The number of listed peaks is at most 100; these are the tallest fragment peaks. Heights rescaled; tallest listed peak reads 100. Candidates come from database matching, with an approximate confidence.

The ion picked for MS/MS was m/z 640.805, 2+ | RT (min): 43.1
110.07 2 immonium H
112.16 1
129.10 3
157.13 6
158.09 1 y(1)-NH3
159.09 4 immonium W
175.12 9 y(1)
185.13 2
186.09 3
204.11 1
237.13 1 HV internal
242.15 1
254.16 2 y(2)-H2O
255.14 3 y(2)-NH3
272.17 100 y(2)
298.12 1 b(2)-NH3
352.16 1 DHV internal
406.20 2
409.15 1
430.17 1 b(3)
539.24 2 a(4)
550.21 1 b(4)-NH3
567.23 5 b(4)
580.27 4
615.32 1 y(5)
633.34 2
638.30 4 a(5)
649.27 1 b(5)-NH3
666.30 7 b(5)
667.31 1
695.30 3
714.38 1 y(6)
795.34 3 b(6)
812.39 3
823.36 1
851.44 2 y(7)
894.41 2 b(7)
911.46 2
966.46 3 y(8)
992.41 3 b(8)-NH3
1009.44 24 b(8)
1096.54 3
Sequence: WQDHVEVDPR
Certainty: confident
Modifications: none
Elemental formula: C56H81N17O18
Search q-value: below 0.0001
Order not fixed by the main ion series: W1-Q2

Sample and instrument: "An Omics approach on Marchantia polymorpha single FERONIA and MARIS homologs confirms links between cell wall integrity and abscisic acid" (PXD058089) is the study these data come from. The specimen is from Marchantia polymorpha. Experimental condition: run type: fraction series; material: thallus with rhizoids; pooled conditions: Tak-1, Tak-2, Mpfer-1, Mpmri-1; extract: strong cation exchange fractionation; fraction: SCX fraction 8. Cleavage enzyme: trypsin. Precursors were fragmented using HCD; instrument: Q Exactive Plus.